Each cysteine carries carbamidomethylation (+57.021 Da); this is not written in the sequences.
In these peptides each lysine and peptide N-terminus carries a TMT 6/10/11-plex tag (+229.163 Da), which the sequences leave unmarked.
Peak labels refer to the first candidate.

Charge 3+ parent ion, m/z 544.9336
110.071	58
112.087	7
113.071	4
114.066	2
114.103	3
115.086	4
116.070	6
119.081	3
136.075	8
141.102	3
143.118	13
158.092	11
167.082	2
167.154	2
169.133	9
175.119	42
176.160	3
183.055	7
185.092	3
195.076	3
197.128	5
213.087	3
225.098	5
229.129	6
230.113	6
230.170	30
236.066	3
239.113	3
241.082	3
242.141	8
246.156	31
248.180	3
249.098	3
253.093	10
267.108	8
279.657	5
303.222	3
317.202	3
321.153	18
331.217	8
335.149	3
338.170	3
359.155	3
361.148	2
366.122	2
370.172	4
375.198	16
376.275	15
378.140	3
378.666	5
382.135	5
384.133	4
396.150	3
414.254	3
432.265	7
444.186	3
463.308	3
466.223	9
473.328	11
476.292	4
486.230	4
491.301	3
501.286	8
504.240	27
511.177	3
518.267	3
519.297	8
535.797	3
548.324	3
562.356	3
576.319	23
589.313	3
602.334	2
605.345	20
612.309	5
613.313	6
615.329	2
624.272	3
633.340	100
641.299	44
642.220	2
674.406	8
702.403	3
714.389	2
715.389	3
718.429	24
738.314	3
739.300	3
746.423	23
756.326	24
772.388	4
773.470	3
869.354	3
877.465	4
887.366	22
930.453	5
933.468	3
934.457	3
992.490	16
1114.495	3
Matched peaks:
* 175.119 = y1 +R
* 246.156 = y2 +A
* 375.198 = y3 +E
* 504.240 = y4 +E
* 641.299 = y5 +H
* 321.153 = y5++
* 756.326 = y6 +D
* 378.666 = y6++
* 887.366 = y7 +M
* 444.186 = y7++
* 1114.495 = y10 +GGI
* 331.217 = b1 +T
* 432.265 = b2 +T
* 519.297 = b3 +S
* 576.319 = b4 +G
* 633.340 = b5 +G
* 746.423 = b6 +I
* 877.465 = b7 +M
* 992.490 = b8 +D
* 158.092 = y1-NH3
* 229.129 = y2-NH3
* 486.230 = y4-H2O
* 624.272 = y5-NH3
* 738.314 = y6-H2O
* 739.300 = y6-NH3
* 869.354 = y7-H2O
* 414.254 = b2-H2O
* 501.286 = b3-H2O
* 615.329 = b5-H2O
* 303.222 = a1
* 491.301 = a3
* 548.324 = a4
* 605.345 = a5
* 718.429 = a6
* 225.098 = int DH-CO
* 239.113 = int HE-CO
* 249.098 = int HE-H2O
* 253.093 = int DH
* 267.108 = int HE
* 378.140 = int HEE-H2O
* 382.135 = int DHE
* 384.133 = int MDH
* 396.150 = int HEE
* 511.177 = int DHEE
* 110.071 = Imm-H
* 112.087 = Imm-R-NH3
* 230.170 = intact tag
What it could be:
1. TTSGGIMDHEEAR (firm)
Monoisotopic mass: 1631.7776 Da
Matched intensity: 74%
Backbone bonds with an ion: 12 of 12
Termini: one end was not made by the enzyme

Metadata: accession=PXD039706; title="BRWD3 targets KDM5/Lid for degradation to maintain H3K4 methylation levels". Sample source (organism): Drosophila melanogaster. Digestion enzyme: trypsin. Recorded with HCD fragmentation (instrument: Orbitrap Fusion).